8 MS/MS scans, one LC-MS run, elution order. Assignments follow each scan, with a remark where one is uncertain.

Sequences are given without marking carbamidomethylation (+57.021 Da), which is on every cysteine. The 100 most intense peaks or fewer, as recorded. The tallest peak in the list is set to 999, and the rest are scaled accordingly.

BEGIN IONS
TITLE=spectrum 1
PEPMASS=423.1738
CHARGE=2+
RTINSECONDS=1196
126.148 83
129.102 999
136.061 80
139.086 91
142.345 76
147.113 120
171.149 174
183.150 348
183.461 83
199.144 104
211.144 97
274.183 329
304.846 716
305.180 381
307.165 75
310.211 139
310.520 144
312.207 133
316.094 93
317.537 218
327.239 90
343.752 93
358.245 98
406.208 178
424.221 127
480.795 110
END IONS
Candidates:
#1 KS(+79.97)SGSGDK (prob. 0.25)
#2 KSS(+79.97)GSGDK (prob. 0.15)
The doubt is over which residue is modified.
Fragment matches for the leading candidate: 129.102 (y1-18) | 147.113 (y1)

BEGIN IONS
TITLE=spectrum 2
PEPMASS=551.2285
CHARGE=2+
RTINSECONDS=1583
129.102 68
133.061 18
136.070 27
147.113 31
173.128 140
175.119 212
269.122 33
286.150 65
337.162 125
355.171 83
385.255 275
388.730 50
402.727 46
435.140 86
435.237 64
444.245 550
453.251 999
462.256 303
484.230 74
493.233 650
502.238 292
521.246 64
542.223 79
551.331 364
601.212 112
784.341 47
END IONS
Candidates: unassigned

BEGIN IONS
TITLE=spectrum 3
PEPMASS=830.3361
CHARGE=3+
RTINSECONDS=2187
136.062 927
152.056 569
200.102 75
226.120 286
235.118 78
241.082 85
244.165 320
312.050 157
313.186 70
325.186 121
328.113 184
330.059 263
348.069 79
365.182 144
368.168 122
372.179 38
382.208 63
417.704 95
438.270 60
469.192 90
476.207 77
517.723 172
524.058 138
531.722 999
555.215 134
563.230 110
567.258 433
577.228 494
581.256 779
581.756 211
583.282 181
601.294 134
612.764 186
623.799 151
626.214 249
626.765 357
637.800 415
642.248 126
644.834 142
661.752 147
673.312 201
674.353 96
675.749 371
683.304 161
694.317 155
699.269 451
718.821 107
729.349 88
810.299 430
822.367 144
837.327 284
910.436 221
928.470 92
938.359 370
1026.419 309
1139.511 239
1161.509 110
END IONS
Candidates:
#1 (-17.03)-QESCS(+79.97)PHHPQVLAQQGSGSS(+79.97)PK (prob. 0.95)
Fragment matches: 577.228 (b10-98^2+) | 699.269 (y7) | 810.299 (y8-17) | 675.749 (b11^2+) | 938.359 (y9-17) | 626.765 (b11-98^2+) | 244.165 (y2) | 1026.419 (y10) | 626.214 (b10^2+) | 1139.511 (y11) | 328.113 (b3) | 683.304 (b12-98^2+) | 365.182 (y8-98^2+) | 555.215 (y5) | 601.294 (y7-98) | 642.248 (y6) | 325.186 (internal-PQV) | 718.821 (b13-98^2+) | 469.192 (y9-18^2+) | 729.349 (y8-98) | 241.082 (b2) | 313.186 (y3-98) | 438.270 (internal-PQVL) | 372.179 (internal-PHH)

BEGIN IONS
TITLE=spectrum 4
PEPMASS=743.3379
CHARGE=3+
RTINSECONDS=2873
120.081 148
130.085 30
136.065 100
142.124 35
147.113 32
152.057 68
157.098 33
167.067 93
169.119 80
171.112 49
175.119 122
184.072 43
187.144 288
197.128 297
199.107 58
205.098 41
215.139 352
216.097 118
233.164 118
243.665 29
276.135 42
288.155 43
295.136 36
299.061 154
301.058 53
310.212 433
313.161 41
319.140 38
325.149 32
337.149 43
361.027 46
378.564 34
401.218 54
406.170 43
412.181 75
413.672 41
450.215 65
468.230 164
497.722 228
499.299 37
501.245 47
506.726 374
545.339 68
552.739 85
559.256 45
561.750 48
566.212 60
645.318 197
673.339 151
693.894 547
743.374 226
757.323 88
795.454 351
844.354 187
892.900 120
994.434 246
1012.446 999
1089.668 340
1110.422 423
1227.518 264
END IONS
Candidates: unassigned

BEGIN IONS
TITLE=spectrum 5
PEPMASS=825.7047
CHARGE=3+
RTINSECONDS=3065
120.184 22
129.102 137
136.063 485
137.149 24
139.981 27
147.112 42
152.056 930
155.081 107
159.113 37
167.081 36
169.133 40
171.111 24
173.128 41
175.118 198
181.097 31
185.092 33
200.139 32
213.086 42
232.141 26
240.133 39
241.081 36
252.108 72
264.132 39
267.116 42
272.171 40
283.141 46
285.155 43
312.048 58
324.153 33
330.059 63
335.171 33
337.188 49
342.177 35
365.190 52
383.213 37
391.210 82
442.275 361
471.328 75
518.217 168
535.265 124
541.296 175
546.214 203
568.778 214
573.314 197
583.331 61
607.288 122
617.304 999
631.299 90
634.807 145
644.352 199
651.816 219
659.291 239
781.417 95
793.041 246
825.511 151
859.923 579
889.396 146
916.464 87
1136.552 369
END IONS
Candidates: no peptide assigned

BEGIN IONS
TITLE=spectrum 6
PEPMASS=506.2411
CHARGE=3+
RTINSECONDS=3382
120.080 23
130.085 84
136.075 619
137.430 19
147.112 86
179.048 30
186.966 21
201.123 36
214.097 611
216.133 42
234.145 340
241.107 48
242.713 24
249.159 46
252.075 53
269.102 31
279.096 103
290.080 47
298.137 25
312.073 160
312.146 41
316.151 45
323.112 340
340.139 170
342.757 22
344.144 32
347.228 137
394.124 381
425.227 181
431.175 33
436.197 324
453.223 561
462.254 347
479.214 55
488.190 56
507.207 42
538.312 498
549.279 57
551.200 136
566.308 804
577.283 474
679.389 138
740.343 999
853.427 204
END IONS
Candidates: no reliable match

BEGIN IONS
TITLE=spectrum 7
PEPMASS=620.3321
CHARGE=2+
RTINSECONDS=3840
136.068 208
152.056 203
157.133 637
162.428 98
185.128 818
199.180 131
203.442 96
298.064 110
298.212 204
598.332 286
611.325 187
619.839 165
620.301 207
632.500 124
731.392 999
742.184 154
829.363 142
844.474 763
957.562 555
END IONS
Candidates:
#1 ALLLSSVLS(+79.97)EK (prob. 0.40)
#2 ALLLSS(+79.97)VLSEK (prob. 0.20)
#3 ALLLS(+79.97)SVLSEK (prob. 0.20)
The doubt is over which residue is modified.
Fragment matches for the leading candidate: 731.392 (y7-98) | 185.128 (b2) | 844.474 (y8-98) | 157.133 (a2) | 957.562 (y9-98) | 298.212 (b3) | 611.325 (prec-18^2+) | 829.363 (y7)

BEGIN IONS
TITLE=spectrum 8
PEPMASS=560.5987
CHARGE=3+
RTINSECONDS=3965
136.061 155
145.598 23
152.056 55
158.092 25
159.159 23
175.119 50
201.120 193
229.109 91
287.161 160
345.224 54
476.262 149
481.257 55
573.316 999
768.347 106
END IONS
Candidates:
#1 DLIS(+79.97)NNEQLPMLGR (prob. 0.90)
Fragment matches: 573.316 (y5) | 201.120 (a2) | 287.161 (y5^2+) | 476.262 (y4) | 768.347 (b7-98) | 345.224 (y3) | 175.119 (y1) | 158.092 (y1-17)

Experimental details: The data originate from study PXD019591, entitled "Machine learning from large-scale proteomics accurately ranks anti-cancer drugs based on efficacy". Derived from Homo sapiens. Proteolysis was carried out with trypsin. Instrument of acquisition: Q Exactive Plus.